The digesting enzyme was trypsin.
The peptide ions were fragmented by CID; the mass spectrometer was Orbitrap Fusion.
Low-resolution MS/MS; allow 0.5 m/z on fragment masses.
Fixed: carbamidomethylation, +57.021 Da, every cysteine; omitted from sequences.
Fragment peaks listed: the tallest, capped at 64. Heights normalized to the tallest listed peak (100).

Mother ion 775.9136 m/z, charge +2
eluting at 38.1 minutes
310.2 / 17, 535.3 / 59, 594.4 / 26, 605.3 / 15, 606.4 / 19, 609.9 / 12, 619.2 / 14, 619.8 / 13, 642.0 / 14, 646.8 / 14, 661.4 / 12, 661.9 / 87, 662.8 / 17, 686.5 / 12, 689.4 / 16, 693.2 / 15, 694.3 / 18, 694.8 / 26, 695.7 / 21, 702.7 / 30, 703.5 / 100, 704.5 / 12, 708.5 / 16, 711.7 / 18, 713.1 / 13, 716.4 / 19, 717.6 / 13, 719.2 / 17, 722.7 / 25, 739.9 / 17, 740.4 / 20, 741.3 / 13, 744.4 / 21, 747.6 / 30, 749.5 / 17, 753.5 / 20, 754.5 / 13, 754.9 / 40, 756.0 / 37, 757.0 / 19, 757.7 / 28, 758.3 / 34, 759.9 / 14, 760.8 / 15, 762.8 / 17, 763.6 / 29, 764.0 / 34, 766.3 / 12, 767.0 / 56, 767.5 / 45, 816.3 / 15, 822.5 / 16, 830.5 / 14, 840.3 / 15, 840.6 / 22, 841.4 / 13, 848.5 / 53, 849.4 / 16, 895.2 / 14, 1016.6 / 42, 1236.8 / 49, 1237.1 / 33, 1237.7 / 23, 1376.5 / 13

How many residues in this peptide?
Its length is 13 residues.

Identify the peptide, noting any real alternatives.
[Acetyl]-GSKPWLHPAPQYK
Assignment confidence: very high

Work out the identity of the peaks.
703.5: y6; 535.3: y4; 767.0: precursor-H2O++; 848.5: b7; 1236.8: y10; 1016.6: b9; 840.6: y7; 606.4: y5; 310.2: y2; 849.4: b7 iso1; 619.2: y10++; 830.5: b7-H2O; 704.5: y6 iso1; 686.5: y6-NH3

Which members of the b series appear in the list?
b7 and b9.

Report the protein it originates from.
Serine/threonine-protein phosphatase BSL1 (BSL1, Q8L7U5), residues 2 to 14 (not unique: other genes encoding it, 1).

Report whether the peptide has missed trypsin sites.
Zero.

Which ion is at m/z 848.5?
m/z 848.5 is due to b7, that is, the first 7 residues (GSKPWLH), charge 1+.